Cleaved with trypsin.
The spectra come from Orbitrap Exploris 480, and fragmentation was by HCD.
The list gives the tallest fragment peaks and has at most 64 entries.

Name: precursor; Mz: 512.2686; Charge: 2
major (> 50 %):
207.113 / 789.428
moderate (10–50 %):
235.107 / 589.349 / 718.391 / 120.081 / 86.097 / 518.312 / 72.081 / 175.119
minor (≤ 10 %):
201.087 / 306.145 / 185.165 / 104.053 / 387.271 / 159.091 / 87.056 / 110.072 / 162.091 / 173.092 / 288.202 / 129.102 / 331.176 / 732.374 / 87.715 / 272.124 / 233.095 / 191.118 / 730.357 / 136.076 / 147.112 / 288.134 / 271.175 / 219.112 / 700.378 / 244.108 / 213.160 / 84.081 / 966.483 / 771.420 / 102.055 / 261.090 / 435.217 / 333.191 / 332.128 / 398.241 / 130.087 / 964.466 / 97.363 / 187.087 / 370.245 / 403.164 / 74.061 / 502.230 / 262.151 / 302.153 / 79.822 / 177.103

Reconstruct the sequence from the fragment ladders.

At charge 2+, a precursor m/z of 512.2686 gives a neutral mass of 1022.523 Da.

y series, reading in from the C-terminus, initial value water plus a proton (19.018):
y1 175.119: +156.101 = R
y2 288.202: +113.083 = L/I
y3 387.271: +99.069 = V
y4 518.312: +131.041 = M
y5 589.349: +71.037 = A
y6 718.391: +129.042 = E
y7 789.428: +71.037 = A
Last y -> MH+ (whole peptide): 234.10 = perhaps A + Y, or F + S, or H + P (order unknown)

b series, read from the N-terminus, beginning at a proton (1.007):
b2 235.107: +234.100 = perhaps A + Y, or F + S, or H + P (order unknown)
b3 306.145: +71.038 = A

So far the sequence reads [234.100]AEAMVLR, with masses in place of the unread parts. L is written for L/I.

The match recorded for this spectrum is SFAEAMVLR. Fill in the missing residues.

234.100 Da is SF, whose residues add up to 234.100.
Its calculated mass is 1022.522 Da, and the precursor gives 1022.523.

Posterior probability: 99%
What each peak is: 72.081 (immonium V) | 86.097 (immonium L/I) | 102.055 (immonium E) | 104.053 (immonium M) | 120.081 (immonium F) | 173.092 (internal AE-CO) | 175.119 (y1) | 185.165 (internal VL-CO) | 191.118 (internal FA-CO) | 201.087 (internal AE) | 207.113 (a2) | 213.160 (internal VL) | 219.112 (internal FA) | 235.107 (b2) | 271.175 (y2-NH3) | 272.124 (internal AEA) | 288.134 (b3-H2O) | 288.202 (y2) | 302.153 (internal AMV) | 306.145 (b3) | 332.128 (internal EAM) | 370.245 (y3-NH3) | 387.271 (y3) | 403.164 (internal AEAM) | 518.312 (y4) | 589.349 (y5) | 700.378 (y6-H2O) | 718.391 (y6) | 771.420 (y7-H2O) | 789.428 (y7)